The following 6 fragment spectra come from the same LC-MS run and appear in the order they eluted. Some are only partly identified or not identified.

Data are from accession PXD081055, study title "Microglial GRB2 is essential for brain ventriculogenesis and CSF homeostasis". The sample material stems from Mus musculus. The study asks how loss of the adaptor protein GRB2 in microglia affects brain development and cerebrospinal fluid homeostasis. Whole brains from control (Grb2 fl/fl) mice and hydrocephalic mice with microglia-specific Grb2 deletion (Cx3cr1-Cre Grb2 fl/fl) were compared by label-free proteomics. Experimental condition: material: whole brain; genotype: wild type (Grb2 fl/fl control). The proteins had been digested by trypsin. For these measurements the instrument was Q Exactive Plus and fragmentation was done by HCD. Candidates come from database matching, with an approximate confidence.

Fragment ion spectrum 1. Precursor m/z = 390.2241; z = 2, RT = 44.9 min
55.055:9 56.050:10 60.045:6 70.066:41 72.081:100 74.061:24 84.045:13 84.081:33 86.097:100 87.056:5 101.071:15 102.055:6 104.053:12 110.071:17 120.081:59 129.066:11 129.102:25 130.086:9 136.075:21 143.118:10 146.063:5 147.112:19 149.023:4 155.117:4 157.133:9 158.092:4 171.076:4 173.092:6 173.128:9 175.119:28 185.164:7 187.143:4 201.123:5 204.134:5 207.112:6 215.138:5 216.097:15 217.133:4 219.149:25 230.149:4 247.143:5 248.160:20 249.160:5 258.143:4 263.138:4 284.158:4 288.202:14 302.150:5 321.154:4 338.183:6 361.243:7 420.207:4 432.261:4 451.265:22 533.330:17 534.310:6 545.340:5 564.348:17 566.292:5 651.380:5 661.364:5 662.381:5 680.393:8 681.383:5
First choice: GASLIYR
Reliability: low
Also possible: GASLLYR (low); SLGALYR (very low)
Neutral mass: 778.434 Da
Assignments (best match): 60.045 -> S immonium, 86.097 -> L/I immonium, 101.071 -> a2, 129.066 -> b2, 136.075 -> Y immonium, 158.092 -> y1-NH3, 175.119 -> y1, 216.097 -> b3, 321.154 -> y2-NH3, 338.183 -> y2, 451.265 -> y3, 564.348 -> y4, 651.380 -> y5

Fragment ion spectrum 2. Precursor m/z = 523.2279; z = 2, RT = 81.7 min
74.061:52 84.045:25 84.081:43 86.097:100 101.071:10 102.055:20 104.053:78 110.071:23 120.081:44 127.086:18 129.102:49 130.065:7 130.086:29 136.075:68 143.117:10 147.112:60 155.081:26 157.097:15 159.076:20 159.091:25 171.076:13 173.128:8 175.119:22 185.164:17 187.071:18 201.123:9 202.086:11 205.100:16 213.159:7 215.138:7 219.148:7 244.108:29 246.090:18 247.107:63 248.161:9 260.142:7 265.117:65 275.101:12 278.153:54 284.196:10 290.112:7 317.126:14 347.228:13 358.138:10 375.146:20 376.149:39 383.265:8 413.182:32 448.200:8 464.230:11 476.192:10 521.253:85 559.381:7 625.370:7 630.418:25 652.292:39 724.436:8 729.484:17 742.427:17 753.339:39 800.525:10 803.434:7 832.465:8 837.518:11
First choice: EYTMGWMK
Reliability: very high
Also possible: none in contention
Neutral mass: 1044.441 Da
Assignments: 74.061 -> T immonium, 84.045 -> E-H2O immonium, 84.081 -> K-NH3 immonium, 102.055 -> a1, 104.053 -> M immonium, 129.102 -> y1-H2O, 130.086 -> y1-NH3, 136.075 -> Y immonium, 147.112 -> y1, 159.091 -> W immonium, 260.142 -> y2-H2O, 265.117 -> a2, 275.101 -> b2-H2O, 278.153 -> y2, 375.146 -> internal MGW, 376.149 -> b3-H2O, 464.230 -> y3, 476.192 -> internal TMGW, 521.253 -> y4, 652.292 -> y5, 753.339 -> y6

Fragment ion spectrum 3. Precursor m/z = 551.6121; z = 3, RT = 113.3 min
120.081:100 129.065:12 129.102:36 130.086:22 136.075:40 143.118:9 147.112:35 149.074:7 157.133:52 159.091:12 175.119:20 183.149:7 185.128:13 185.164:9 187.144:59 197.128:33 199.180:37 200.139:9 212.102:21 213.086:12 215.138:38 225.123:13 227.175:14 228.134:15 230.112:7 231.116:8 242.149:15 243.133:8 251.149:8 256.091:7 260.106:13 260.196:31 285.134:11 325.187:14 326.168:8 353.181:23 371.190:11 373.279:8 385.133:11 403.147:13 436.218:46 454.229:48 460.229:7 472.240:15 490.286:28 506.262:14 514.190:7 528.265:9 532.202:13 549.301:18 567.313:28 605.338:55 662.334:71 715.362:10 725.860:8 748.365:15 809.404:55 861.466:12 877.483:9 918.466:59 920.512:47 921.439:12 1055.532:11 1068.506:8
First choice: EIQTIMQFGDTEIK
Reliability: very high
Also possible: none in contention
Neutral mass: 1651.814 Da
Assignments: 120.081 -> F immonium, 129.102 -> y1-H2O, 130.086 -> y1-NH3, 147.112 -> y1, 215.138 -> a2, 225.123 -> b2-H2O, 243.133 -> b2, 260.196 -> y2, 353.181 -> b3-H2O, 371.190 -> b3, 403.147 -> internal GDTE, 454.229 -> b4-H2O, 460.229 -> y8-H2O²⁺, 472.240 -> b4, 490.286 -> y4, 567.313 -> b5-H2O, 662.334 -> y6, 809.404 -> y7, 1068.506 -> y9

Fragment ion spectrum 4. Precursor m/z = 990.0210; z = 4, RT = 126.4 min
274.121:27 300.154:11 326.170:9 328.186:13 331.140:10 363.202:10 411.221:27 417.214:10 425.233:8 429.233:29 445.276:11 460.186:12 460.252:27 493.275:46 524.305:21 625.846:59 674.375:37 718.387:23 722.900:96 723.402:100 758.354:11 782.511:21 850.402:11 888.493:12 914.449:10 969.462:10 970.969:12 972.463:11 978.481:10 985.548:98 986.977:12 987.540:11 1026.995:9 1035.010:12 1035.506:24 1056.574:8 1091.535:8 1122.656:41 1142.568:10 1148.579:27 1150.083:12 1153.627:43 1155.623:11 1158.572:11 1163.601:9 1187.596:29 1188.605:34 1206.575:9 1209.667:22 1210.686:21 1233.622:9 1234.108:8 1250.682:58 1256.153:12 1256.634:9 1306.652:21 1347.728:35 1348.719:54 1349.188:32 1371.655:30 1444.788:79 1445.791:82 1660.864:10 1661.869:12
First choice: VVETIQAQLLSTHDQPSAQHLSEPPPPAPGLSWGAGLK
Reliability: high
Also possible: none in contention
Neutral mass: 3956.055 Da
Assignments: 328.186 -> b3, 331.140 -> internal SWG, 363.202 -> internal PPPA, 411.221 -> b4-H2O, 429.233 -> b4, 445.276 -> y5, 460.252 -> internal PPPPA, 493.275 -> y10²⁺, 524.305 -> b5-H2O, 625.846 -> y13²⁺, 674.375 -> y14²⁺, 718.387 -> y7, 722.900 -> y15²⁺, 723.402 -> b7-H2O, 888.493 -> y9, 985.548 -> y10, 1056.574 -> y11, 1153.627 -> y12, 1250.682 -> y13, 1347.728 -> y14, 1444.788 -> y15, 1445.791 -> y15+i, 1660.864 -> y17, 1661.869 -> y17+i

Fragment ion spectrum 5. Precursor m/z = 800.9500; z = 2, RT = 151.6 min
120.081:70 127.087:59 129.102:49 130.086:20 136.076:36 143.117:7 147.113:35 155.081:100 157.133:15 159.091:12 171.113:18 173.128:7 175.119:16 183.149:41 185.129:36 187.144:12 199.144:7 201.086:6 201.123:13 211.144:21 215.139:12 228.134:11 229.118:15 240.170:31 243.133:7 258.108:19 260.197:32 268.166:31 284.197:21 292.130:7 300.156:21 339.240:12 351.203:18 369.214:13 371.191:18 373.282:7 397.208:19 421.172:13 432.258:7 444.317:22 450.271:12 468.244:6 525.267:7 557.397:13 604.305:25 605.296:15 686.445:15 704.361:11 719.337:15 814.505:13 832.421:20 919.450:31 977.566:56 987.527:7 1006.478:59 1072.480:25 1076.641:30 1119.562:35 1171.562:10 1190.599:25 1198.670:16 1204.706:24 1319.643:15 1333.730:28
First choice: GPIEQVYQEIAILK
Reliability: very high
Also possible: none in contention
Neutral mass: 1599.885 Da
Assignments: 127.087 -> a2, 129.102 -> y1-H2O, 130.086 -> y1-NH3, 136.076 -> Y immonium, 147.113 -> y1, 155.081 -> b2, 157.133 -> internal IA-CO, 183.149 -> internal PI-CO, 185.129 -> internal IA, 211.144 -> internal PI, 215.139 -> internal IE-CO, 228.134 -> internal QV, 240.170 -> a3, 243.133 -> internal IE, 258.108 -> internal EQ, 260.197 -> y2, 268.166 -> b3, 292.130 -> internal YQ, 369.214 -> a4, 371.191 -> internal IEQ, 373.282 -> y3, 397.208 -> b4, 421.172 -> internal YQE, 444.317 -> y4, 468.244 -> internal PIEQ, 525.267 -> b5, 557.397 -> y5, 686.445 -> y6, 814.505 -> y7, 977.566 -> y8, 1076.641 -> y9, 1333.730 -> y11

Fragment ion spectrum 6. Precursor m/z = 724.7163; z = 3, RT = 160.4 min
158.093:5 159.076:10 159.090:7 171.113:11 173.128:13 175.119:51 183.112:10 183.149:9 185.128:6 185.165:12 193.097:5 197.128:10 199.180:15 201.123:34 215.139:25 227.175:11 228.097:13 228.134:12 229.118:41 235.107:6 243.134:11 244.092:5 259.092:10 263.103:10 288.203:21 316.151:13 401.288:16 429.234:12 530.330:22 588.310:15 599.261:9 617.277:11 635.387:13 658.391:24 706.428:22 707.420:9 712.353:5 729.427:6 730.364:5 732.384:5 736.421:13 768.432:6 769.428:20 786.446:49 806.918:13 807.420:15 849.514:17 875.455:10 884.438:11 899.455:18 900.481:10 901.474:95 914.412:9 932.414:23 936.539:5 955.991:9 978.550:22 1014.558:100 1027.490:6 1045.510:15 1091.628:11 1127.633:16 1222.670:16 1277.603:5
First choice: ASSIEEISDLILDQQELLR
Reliability: very high
Also possible: none in contention
Neutral mass: 2171.127 Da
Assignments: 158.093 -> y1-NH3, 159.076 -> b2, 173.128 -> internal SI-CO, 175.119 -> y1, 183.112 -> internal SI-H2O, 199.180 -> internal LI-CO, 201.123 -> internal SI, 215.139 -> internal IE-CO, 227.175 -> internal LI, 228.097 -> b3-H2O, 229.118 -> internal DL, 243.134 -> internal IE, 244.092 -> internal DQ, 259.092 -> internal EE, 288.203 -> y2, 316.151 -> internal ISD, 401.288 -> y3, 429.234 -> internal ISDL, 530.330 -> y4, 599.261 -> b6-H2O, 617.277 -> b6, 658.391 -> y5, 712.353 -> b7-H2O, 730.364 -> b7, 768.432 -> y6-H2O, 769.428 -> y6-NH3, 786.446 -> y6, 884.438 -> y7-NH3, 901.474 -> y7, 914.412 -> b9-H2O, 932.414 -> b9, 1014.558 -> y8, 1027.490 -> b10-H2O, 1045.510 -> b10, 1127.633 -> y9